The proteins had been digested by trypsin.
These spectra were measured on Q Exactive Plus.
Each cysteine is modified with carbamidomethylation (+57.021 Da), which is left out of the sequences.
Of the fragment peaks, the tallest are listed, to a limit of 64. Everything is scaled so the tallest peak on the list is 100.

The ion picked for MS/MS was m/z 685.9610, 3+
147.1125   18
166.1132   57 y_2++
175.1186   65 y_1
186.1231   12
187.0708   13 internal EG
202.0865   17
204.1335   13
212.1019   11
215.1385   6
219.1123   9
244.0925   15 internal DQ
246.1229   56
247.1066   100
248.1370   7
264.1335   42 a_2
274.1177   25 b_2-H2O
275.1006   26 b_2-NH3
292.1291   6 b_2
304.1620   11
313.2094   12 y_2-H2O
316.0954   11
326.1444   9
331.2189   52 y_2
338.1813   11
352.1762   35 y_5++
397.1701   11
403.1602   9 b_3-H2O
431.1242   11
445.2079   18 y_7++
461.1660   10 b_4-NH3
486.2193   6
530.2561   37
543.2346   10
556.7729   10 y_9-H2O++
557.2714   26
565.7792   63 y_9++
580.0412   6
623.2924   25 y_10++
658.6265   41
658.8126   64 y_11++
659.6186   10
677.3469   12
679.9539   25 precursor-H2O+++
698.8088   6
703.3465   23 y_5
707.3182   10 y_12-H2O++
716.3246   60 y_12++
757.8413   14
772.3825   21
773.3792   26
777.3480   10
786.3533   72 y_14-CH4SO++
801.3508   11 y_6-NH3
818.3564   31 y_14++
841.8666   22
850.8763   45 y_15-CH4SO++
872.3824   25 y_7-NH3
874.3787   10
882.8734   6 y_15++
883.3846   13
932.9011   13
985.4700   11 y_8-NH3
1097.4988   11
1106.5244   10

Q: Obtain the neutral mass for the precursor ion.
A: Subtract 1.00728 from the m/z and multiply the result by 3: 2054.861 Da.

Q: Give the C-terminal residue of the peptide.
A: Arginine [R].

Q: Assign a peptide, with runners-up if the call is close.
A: QYEGM(ox)DADQIADEQDRR (confidence 0.99)